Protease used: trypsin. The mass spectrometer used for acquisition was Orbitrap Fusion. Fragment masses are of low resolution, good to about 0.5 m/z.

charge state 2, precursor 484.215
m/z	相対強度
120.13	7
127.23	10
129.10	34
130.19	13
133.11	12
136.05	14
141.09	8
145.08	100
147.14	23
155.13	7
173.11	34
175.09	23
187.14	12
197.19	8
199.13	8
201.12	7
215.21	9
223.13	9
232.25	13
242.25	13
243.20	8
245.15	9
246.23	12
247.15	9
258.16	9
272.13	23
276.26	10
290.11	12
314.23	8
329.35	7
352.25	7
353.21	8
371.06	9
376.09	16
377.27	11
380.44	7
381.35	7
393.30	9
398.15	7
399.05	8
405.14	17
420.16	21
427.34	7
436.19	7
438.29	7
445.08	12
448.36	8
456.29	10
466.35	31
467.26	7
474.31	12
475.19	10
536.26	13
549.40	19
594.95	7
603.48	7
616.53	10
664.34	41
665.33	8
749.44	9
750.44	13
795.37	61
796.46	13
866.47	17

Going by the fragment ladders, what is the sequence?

The 2+ precursor at m/z 484.215 corresponds to a neutral mass of 966.415 Da.

Reading from the C-terminal end, the y series starts at water plus a proton (19.018):
y1 147.14: +128.12 = K/Q
y3 420.16: +273.02 = a mass that would fit C(+57.02) + L/I, or S + W
y4 549.40: +129.24 = E
y5 664.34: +114.94 = D
y6 795.37: +131.03 = M
y7 866.47: +71.10 = A
What is left from the last y ion to MH+: 100.95 = T

What the steps support is TAMDE{273.02}(K/Q); they leave the rest open.

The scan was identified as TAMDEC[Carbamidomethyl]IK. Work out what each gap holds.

Gap 273.02 -> C[Carbamidomethyl]I (273.115)
Total: 966.415 Da calculated, 966.415 Da from the precursor.

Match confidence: 99%
Annotation: 129.10 is y1-H2O, 145.08 is a2, 147.14 is y1, 155.13 is b2-H2O, 173.11 is b2, 242.25 is y2-H2O, 276.26 is a3, 398.15 is y6 2+, 420.16 is y3, 549.40 is y4, 664.34 is y5, 665.33 is y5 iso1, 795.37 is y6, 796.46 is y6 iso1, 866.47 is y7